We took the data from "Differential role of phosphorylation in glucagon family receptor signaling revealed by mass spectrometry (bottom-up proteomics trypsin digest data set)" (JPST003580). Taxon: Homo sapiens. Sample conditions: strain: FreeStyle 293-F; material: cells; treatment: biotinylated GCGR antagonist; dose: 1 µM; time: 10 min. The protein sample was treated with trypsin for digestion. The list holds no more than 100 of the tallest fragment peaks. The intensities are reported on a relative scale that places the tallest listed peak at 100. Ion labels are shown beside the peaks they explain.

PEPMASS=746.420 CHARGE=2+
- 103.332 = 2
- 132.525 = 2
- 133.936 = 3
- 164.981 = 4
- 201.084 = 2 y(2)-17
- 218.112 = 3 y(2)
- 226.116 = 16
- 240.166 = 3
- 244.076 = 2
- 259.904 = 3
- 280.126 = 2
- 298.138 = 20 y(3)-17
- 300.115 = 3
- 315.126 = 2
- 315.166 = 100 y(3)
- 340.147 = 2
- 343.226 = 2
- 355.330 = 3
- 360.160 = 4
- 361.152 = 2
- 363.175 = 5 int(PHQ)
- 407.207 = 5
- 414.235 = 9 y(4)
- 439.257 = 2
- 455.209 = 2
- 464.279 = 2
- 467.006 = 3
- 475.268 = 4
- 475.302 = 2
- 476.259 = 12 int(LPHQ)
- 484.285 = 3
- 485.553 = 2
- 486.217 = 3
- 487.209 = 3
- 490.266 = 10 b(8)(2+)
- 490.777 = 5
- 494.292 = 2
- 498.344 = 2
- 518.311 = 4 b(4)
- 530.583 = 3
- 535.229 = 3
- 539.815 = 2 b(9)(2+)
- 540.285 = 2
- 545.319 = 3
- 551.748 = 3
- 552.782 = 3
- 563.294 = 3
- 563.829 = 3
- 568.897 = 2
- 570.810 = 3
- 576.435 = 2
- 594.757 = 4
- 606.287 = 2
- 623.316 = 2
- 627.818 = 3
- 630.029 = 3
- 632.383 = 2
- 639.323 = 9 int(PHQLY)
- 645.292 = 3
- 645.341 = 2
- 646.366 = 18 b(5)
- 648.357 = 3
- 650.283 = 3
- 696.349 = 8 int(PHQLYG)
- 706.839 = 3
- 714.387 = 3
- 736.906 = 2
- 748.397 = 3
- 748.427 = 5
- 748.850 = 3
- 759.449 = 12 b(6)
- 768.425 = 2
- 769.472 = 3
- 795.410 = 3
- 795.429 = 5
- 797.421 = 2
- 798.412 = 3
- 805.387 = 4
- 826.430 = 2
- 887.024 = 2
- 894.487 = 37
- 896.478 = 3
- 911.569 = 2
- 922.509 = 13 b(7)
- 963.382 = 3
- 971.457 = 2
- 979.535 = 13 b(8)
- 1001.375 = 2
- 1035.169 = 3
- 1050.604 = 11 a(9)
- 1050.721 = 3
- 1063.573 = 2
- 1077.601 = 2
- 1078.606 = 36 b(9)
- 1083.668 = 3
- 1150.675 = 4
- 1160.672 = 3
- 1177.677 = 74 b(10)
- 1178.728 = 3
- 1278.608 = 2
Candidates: {"(+57.02)-LLPHQLYGVVPQA": "65%", "LLPH(+57.02)QLYGVVPQA": "5%", "none of these": "30%"}
These differ only in where the modification sits.